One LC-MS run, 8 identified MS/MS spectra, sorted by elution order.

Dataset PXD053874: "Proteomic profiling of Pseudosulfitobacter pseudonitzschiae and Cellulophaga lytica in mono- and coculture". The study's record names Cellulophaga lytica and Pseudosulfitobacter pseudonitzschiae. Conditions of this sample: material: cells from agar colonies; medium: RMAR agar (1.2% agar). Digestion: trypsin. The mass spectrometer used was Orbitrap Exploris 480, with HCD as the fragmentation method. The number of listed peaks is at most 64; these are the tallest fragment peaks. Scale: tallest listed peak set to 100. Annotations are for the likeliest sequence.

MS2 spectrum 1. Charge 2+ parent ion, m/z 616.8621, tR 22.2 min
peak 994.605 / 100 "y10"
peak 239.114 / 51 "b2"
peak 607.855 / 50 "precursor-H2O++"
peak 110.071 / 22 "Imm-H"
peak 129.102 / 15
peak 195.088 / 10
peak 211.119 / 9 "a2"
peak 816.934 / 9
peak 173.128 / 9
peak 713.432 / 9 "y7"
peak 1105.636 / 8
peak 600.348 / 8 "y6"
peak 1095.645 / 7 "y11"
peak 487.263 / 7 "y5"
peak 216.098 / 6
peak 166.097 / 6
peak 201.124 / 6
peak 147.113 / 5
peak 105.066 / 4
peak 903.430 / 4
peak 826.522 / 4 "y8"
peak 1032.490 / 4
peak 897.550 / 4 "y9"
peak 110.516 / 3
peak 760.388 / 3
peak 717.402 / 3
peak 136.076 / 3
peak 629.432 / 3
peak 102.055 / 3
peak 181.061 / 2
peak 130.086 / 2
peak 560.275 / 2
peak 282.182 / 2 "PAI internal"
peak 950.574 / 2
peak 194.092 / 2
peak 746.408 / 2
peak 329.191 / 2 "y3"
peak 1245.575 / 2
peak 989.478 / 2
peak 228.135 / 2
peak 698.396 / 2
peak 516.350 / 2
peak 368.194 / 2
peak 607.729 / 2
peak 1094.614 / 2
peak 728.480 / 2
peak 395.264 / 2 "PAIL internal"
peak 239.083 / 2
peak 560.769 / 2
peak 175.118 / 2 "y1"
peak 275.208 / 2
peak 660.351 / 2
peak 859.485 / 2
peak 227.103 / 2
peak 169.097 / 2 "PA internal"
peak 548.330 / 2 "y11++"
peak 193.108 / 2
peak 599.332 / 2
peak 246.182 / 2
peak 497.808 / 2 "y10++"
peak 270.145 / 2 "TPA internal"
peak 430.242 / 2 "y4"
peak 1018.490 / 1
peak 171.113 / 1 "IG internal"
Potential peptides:
* HTPAILIGTPGR	99%
Formula: C55H93N17O15
Share of listed intensity explained: 65%
Cleavages seen: 10 of 11

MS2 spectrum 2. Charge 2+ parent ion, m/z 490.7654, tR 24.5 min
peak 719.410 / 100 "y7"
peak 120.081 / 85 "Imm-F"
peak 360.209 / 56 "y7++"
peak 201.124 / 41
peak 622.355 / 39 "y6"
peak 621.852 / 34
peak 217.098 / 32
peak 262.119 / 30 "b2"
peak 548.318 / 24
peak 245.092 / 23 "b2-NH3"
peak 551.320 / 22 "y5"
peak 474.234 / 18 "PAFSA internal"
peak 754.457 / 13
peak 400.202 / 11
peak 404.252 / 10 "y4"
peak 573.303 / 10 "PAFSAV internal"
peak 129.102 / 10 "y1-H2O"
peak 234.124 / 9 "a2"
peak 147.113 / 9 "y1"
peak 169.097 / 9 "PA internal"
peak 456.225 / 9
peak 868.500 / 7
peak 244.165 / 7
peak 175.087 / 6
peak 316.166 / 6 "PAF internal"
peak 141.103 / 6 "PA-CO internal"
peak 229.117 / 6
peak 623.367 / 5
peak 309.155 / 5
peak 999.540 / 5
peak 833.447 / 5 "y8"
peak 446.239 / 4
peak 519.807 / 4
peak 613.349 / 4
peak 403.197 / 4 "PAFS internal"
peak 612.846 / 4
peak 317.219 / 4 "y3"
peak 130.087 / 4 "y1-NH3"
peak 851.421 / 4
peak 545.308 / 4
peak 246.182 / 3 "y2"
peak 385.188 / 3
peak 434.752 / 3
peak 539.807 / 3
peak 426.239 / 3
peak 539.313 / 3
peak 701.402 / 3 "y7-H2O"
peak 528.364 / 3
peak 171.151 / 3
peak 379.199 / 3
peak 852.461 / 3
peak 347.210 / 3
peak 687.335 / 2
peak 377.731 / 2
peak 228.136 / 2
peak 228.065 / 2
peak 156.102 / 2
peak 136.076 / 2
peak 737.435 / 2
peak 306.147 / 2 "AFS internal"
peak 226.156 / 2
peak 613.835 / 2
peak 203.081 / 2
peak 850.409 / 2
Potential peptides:
* FNPAFSAVK	99%
Formula: C47H69N11O12
Share of listed intensity explained: 62%
Cleavages seen: 8 of 8

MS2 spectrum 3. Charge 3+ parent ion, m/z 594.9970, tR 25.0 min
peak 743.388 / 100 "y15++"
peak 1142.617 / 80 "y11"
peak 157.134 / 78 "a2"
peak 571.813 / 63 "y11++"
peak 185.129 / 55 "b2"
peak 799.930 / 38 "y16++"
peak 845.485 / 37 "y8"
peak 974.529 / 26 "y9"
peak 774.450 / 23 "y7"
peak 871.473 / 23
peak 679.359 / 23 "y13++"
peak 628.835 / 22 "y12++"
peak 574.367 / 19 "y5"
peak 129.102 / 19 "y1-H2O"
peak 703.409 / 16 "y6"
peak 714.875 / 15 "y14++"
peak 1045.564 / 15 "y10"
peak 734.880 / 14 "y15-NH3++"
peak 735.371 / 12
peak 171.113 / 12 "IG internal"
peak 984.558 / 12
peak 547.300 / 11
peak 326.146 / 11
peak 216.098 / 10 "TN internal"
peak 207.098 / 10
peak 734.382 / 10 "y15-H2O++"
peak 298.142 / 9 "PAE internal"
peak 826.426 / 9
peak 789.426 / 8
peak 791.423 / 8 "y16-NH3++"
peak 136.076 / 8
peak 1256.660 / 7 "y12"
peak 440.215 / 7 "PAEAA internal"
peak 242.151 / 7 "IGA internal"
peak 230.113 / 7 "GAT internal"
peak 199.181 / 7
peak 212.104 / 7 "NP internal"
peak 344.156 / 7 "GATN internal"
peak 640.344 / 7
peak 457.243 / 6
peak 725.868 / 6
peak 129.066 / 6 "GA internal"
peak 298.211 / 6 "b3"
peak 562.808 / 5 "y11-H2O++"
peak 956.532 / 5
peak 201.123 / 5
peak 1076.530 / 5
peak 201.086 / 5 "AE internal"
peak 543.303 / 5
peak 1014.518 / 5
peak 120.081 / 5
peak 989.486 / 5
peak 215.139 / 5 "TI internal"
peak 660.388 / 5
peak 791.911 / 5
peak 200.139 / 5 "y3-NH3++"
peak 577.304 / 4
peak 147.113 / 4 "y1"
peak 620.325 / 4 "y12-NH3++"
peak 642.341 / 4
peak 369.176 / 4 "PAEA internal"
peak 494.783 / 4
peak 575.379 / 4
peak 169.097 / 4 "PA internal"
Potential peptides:
* ALIGATNPAEAAEGTIRK	99%
Formula: C76H131N23O26
Share of listed intensity explained: 81%
Cleavages seen: 13 of 17

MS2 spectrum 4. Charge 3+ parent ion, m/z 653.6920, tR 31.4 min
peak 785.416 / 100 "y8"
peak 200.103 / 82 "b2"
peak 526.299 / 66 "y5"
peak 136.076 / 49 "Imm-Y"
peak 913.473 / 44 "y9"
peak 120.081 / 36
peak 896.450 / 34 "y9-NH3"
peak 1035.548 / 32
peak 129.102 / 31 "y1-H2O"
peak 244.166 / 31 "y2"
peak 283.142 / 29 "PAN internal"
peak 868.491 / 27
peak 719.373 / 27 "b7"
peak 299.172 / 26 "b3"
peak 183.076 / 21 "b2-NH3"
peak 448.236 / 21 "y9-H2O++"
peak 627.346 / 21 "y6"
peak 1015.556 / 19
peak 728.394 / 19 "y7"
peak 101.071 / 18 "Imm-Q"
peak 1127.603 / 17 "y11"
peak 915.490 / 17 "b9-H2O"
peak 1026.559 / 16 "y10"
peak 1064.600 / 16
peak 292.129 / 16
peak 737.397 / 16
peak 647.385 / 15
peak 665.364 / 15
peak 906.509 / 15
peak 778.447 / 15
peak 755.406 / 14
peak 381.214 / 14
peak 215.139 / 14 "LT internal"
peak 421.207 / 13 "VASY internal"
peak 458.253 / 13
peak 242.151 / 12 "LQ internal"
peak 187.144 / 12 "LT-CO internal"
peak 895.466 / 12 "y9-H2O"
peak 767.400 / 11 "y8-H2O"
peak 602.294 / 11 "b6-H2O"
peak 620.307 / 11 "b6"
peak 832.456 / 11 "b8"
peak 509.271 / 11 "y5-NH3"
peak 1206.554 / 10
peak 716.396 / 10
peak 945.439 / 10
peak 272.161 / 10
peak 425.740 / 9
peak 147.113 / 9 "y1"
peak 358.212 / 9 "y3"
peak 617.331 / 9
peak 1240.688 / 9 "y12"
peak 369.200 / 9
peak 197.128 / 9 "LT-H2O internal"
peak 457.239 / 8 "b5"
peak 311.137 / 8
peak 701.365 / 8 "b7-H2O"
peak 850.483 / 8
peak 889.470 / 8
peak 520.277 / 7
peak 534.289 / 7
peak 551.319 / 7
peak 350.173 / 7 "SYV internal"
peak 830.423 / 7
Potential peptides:
* AQVASYVLTLQGTTPANPK	99%
Formula: C87H143N23O28
Share of listed intensity explained: 69%
Cleavages seen: 15 of 18

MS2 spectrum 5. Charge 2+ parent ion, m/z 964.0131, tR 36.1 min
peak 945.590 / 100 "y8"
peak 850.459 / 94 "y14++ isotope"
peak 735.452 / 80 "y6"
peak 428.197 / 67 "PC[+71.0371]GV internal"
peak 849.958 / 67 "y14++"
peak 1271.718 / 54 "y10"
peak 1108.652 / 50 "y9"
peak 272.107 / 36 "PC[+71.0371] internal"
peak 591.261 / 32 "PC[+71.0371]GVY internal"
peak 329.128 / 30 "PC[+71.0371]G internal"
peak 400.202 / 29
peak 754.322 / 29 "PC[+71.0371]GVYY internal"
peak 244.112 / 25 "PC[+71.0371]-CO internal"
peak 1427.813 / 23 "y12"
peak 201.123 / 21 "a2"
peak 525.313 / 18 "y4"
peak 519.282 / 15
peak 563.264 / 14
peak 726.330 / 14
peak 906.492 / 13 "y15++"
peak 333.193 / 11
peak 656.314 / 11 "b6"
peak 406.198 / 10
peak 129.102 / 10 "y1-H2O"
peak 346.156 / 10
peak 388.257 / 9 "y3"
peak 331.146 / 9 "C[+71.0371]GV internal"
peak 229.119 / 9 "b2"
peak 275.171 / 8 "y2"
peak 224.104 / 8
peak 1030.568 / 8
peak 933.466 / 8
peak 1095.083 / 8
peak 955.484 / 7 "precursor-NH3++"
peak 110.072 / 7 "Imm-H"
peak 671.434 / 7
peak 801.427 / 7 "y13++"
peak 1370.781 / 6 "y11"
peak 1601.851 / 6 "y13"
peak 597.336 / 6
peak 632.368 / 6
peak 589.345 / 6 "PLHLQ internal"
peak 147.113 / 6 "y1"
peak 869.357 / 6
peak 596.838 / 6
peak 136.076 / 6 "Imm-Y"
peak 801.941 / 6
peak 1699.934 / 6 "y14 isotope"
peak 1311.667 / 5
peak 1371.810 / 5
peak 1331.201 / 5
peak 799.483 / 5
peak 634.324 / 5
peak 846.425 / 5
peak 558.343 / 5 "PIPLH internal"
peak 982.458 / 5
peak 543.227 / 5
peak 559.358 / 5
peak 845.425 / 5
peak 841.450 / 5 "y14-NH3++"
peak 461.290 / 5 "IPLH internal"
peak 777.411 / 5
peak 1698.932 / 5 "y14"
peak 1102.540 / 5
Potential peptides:
* DIPC[+71.0371]GVYYPIPLHLQK	90%

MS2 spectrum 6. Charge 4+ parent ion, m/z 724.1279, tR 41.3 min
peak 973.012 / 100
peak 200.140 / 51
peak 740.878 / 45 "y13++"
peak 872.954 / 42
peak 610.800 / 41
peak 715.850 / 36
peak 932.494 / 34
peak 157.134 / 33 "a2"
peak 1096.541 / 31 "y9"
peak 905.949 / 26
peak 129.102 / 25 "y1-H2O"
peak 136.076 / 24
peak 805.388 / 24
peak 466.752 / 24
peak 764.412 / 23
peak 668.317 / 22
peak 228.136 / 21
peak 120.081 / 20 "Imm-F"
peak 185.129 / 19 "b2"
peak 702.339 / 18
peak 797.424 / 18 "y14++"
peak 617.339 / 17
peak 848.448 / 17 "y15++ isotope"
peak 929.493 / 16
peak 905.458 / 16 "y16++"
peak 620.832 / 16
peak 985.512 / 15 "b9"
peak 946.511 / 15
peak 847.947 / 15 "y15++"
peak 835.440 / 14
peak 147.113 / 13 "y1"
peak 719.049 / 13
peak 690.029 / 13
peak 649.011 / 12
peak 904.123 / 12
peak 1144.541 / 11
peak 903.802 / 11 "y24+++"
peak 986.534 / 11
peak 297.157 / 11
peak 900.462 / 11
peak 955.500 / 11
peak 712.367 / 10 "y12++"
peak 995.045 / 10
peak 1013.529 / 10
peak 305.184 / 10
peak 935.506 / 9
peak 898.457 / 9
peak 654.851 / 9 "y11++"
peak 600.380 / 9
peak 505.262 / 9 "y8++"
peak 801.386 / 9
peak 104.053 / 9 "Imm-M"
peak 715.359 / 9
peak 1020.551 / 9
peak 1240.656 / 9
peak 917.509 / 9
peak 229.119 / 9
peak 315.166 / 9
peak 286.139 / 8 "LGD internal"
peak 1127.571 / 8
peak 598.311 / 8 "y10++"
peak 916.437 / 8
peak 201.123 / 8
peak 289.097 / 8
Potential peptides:
* ALNC[+71.0371]LKAAEVDTLGDLVSFNKNDLMK	90%

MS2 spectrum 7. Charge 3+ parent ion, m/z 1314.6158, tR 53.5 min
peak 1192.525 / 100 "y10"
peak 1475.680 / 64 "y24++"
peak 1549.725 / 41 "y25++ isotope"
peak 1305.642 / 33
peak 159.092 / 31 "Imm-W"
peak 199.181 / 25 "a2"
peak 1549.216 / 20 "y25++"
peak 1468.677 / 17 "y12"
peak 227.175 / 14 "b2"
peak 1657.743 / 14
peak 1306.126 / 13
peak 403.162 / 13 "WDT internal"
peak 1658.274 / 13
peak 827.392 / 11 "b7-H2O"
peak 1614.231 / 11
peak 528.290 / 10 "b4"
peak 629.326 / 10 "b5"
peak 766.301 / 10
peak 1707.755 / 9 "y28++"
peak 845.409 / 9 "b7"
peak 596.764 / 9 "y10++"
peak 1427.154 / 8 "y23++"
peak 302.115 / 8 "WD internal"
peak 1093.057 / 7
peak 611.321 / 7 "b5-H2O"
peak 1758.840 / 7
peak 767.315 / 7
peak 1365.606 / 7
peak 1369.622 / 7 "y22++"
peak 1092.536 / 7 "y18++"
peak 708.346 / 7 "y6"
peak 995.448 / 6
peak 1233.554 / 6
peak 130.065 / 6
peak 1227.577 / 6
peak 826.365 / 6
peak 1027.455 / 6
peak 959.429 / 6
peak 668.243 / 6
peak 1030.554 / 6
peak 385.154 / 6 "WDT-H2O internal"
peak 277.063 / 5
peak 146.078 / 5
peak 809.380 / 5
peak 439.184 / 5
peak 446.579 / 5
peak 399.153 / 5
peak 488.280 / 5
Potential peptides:
* LIWDTSEFPDEYYVEVMDKLYIPEEEAYNGQR	90%
Formula: C180H257N39O59S
Share of listed intensity explained: 67%
Cleavages seen: 11 of 31

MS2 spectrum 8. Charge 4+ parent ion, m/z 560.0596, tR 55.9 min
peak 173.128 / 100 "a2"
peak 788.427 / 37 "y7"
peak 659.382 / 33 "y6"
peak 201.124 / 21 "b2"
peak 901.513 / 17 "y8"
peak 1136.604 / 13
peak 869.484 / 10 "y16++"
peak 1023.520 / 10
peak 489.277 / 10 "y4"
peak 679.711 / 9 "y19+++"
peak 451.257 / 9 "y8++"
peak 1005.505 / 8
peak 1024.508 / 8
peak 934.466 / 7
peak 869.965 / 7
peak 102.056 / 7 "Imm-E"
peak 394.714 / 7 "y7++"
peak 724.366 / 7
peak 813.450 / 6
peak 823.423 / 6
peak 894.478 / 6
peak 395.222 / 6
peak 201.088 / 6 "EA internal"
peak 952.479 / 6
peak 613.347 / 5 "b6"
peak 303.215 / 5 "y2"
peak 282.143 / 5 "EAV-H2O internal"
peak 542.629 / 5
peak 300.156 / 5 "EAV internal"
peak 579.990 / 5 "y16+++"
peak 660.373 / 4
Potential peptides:
* SIEAVLSHVSEAIIEGLADRK	90%
Formula: C97H165N27O33
Share of listed intensity explained: 75%
Cleavages seen: 8 of 20